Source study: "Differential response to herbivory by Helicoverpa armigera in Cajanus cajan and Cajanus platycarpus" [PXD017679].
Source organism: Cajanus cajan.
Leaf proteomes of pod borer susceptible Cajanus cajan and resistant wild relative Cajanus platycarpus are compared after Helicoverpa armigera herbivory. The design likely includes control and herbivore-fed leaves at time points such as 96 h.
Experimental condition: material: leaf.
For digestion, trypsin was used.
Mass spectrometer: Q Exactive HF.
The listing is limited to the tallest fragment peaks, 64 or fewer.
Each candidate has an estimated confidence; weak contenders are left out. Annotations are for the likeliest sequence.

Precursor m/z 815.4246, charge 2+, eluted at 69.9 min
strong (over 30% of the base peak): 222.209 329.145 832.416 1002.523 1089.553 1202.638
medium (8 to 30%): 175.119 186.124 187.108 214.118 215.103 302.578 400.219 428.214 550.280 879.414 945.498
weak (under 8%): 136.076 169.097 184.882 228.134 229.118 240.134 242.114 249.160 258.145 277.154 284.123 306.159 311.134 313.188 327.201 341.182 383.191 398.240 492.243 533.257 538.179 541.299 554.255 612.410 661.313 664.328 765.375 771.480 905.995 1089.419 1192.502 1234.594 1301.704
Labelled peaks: 169.097 = int. PA | 175.119 = y1 | 186.124 = int. VN-CO | 187.108 = a2 | 214.118 = int. VN | 215.103 = b2 | 240.134 = int. PAA | 258.145 = int. ISG | 311.134 = b3-H2O | 313.188 = int. VNV | 327.201 = int. NVI | 329.145 = b3 | 341.182 = int. PAAT | 400.219 = a4 | 428.214 = b4 | 492.243 = y4 | 541.299 = b5 | 664.328 = y6 | 832.416 = y8 | 945.498 = y9 | 1002.523 = y10 | 1089.553 = y11 | 1202.638 = y12 | 1301.704 = y13
Sequence: DVNVISGLPAATSTER (confidence 99%)
Precursor mass error: -1.4 ppm; Share of listed intensity explained: 81%; From protein: Abscisic acid receptor PYR1 (KK1_012696, A0A151THA5); Species: Cajanus cajan; Precursor neutral mass: 1628.835 Da